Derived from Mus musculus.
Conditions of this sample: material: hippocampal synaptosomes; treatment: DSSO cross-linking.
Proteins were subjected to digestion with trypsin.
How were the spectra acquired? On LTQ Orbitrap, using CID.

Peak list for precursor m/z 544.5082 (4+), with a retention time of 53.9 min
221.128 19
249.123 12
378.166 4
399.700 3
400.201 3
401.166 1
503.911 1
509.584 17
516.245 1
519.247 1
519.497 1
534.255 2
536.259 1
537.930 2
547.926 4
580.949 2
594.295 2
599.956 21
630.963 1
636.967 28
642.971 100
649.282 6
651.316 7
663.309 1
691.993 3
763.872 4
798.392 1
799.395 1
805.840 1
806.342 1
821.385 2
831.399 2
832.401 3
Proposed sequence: TFEGVDPQNTSM(+31.99)RDVYRK [0.80]
Labelled peaks: 221.128 (a2), 249.123 (b2), 378.166 (b3), 401.166 (internal EGVD), 509.584 (y12^3), 516.245 (b5-18), 519.247 (y17^4), 519.497 (y17^4 13C), 534.255 (b5), 547.926 (y13^3), 580.949 (y14^3), 594.295 (y9^2), 599.956 (y15^3), 642.971 (y16^3), 649.282 (b6), 651.316 (y10^2), 691.993 (y17^3), 763.872 (y12^2), 805.840 (b14^2), 806.342 (b14^2 13C), 821.385 (y13^2)